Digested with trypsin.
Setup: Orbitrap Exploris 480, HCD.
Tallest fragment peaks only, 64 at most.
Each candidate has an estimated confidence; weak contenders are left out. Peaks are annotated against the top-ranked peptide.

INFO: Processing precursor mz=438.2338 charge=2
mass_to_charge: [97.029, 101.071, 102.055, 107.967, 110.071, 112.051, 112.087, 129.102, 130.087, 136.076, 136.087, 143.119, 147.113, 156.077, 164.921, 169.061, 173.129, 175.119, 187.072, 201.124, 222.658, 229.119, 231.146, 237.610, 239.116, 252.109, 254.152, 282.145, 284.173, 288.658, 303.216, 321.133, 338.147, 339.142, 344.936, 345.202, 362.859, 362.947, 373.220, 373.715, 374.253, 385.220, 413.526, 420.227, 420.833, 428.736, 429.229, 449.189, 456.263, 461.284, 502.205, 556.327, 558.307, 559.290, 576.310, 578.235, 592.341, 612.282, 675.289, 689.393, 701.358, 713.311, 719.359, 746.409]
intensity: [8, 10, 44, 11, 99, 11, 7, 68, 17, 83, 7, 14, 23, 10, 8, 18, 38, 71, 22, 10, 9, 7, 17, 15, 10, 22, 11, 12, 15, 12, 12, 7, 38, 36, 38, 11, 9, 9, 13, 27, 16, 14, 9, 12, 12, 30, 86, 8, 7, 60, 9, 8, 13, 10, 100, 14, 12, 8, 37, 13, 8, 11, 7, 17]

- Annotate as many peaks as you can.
  175.119 is y1, 303.216 is y2, 374.253 is y3, 461.284 is y4, 231.146 is y4 2+, 576.310 is y5, 288.658 is y5 2+, 689.393 is y6, 345.202 is y6 2+, 746.409 is y7, 373.715 is y7 2+, 187.072 is b2, 502.205 is b5, 701.358 is b7, 558.307 is y5-H2O, 559.290 is y5-NH3, 169.061 is b2-H2O, 282.145 is b3-H2O, 102.055 is a1, 429.229 is precursor-H2O 2+, 201.124 is LD-CO internal, 229.119 is LD internal, 112.087 is imm. R-NH3

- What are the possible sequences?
  #1 EGLDSAKR (confidence 99%)

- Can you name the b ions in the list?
  b2, b5 and b7.